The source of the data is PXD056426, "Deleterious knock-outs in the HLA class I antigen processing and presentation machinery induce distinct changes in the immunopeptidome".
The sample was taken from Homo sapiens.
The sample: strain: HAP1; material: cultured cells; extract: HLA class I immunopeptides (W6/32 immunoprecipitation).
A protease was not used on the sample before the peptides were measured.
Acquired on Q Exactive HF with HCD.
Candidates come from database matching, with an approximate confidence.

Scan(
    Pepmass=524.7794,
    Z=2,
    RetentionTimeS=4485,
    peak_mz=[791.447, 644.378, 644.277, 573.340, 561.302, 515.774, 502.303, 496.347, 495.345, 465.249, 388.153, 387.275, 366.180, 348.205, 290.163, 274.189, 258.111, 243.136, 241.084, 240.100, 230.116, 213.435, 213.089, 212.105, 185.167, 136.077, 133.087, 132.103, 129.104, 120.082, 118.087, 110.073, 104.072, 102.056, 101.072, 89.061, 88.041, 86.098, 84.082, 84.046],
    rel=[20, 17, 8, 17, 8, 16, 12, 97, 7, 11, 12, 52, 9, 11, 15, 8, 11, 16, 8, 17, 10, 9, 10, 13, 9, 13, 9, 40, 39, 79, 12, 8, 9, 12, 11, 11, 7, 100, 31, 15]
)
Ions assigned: y1 at 132.103, y3 at 387.275, y4 at 502.303, y5 at 573.340, y6 at 644.378, y7 at 791.447, b2 at 258.111, b2-18 at 240.100, b2-17 at 241.084, b3-17 at 388.153, b6-18 at 644.277, a1 at 101.072, a2 at 230.116, parent-18^2+ at 515.774, Imm-E-18 at 84.046, Imm-L/I at 86.098, Imm-D at 88.041, Imm-E at 102.056, Imm-F at 120.082
Possible sequences:
#1 QEFAADVRL (near certain)
Modifications: none
Chemical formula: C46H73N13O15
Precursor mass error: +8.9 ppm
Share of listed intensity explained: 57%
Cleavages seen: 6 of 8
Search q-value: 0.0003
From protein: Bromodomain-containing protein 2 (BRD2, P25440)
Protein positions: 412-420
Neutral mass: 1047.544 Da
Order not shown by the fragments: Q1-E2, V7-R8